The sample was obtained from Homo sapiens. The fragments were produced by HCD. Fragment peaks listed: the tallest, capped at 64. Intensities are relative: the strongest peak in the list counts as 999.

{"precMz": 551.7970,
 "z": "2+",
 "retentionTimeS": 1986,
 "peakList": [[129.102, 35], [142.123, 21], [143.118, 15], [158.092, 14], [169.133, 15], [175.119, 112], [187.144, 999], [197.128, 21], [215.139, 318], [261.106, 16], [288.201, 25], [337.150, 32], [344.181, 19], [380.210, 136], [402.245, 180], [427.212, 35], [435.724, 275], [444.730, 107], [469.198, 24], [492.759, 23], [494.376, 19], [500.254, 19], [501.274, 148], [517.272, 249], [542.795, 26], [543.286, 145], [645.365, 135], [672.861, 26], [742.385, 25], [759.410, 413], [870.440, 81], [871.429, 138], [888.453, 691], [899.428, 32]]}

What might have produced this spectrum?
TLENKDNIR
Match probability: 0.99
Other possibilities: none

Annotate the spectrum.
| m/z | ion |
|---|---|
| 175.119 | y1 |
| 288.201 | y2 |
| 402.245 | y3 |
| 517.272 | y4 |
| 645.365 | y5 |
| 759.410 | y6 |
| 380.210 | y6^2 |
| 888.453 | y7 |
| 444.730 | y7^2 |
| 501.274 | y8^2 |
| 215.139 | b2 |
| 344.181 | b3 |
| 158.092 | y1-17 |
| 742.385 | y6-17 |
| 870.440 | y7-18 |
| 871.429 | y7-17 |
| 435.724 | y7-18^2 |
| 492.759 | y8-17^2 |
| 197.128 | b2-18 |
| 187.144 | a2 |
| 542.795 | precursor-18^2 |
| 543.286 | precursor-17^2 |

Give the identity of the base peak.
What appears at m/z 187.144 is a2, namely the first 2 residues (TL), charge 1+, minus CO.